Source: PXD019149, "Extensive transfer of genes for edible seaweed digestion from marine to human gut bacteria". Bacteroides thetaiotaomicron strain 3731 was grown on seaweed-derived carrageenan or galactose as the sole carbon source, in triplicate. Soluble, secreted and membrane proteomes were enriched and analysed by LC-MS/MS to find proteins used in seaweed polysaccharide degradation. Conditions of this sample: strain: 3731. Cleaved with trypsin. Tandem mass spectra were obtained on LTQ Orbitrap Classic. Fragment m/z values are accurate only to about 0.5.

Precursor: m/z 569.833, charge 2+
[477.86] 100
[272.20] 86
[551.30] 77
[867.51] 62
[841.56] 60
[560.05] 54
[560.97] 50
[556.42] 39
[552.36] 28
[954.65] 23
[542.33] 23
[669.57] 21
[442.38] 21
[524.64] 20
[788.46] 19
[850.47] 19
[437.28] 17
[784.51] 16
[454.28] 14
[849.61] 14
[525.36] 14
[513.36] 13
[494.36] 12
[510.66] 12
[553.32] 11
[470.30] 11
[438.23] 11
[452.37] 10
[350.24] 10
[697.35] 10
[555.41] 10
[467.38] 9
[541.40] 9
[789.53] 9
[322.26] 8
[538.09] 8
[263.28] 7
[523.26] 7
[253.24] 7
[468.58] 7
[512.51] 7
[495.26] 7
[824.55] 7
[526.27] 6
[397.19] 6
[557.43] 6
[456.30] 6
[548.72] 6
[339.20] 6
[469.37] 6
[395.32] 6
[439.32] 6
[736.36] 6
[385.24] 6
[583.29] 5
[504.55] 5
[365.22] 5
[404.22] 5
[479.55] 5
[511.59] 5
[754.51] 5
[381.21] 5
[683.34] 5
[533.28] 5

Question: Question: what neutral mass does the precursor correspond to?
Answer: Applying (m/z − 1.00728) × 2 yields 1137.651 Da.

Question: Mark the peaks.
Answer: 477.86 (y9^2) | 272.20 (y2) | 867.51 (b9) | 841.56 (y8) | 556.42 (y5) | 954.65 (y9) | 669.57 (y6) | 442.38 (y4) | 850.47 (b9-17) | 784.51 (y7) | 849.61 (b9-18) | 513.36 (y10^2) | 470.30 (b5) | 452.37 (b5-18) | 697.35 (b7) | 555.41 (a6) | 824.55 (y8-17) | 557.43 (y5 iso1) | 385.24 (y3) | 583.29 (b6) | 754.51 (b8)

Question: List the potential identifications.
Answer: LALGDINGIPR [99%]

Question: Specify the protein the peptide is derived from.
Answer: Hydroxylamine reductase (hcp, Q8A9X8), residues 434 to 444.